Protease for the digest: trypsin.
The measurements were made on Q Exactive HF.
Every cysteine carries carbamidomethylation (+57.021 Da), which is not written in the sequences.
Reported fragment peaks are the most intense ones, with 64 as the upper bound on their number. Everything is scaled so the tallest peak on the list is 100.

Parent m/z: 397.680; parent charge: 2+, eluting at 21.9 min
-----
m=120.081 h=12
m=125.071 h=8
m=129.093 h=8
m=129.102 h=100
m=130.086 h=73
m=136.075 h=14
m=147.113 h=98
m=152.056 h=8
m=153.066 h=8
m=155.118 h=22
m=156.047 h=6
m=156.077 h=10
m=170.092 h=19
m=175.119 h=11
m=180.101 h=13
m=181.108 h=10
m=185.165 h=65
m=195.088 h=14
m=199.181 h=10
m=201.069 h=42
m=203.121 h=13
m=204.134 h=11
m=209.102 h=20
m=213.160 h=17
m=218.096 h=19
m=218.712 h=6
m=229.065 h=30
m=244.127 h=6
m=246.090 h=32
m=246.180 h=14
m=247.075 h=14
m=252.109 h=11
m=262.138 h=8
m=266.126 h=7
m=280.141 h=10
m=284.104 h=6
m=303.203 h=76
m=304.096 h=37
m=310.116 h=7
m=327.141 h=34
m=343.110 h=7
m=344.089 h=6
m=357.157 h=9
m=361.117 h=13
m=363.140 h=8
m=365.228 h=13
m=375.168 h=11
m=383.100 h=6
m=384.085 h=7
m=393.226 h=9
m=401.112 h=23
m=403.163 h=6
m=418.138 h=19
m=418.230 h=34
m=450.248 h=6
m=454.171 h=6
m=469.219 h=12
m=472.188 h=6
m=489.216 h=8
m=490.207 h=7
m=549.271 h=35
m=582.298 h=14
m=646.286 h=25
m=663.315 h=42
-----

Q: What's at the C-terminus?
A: Lysine (K).

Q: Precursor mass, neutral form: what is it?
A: 793.345 Da, found by subtracting 1.00728 from the m/z and multiplying the difference by 2.

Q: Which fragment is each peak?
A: y1-18 (129.102), y1-17 (130.086), y1 (147.113), a2 (218.096), b2-17 (229.065), b2 (246.090), y2 (246.180), y3 (303.203), internal MDG (304.096), internal NMD (361.117), internal MDGV (403.163), internal NMDG (418.138), y4 (418.230), y5 (549.271), y6-17 (646.286), y6 (663.315)

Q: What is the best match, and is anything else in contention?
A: MNMDGVK (confidence 99%)

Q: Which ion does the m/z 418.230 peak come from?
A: The m/z 418.230 peak is y4, meaning the last 4 residues (DGVK), charge 1+.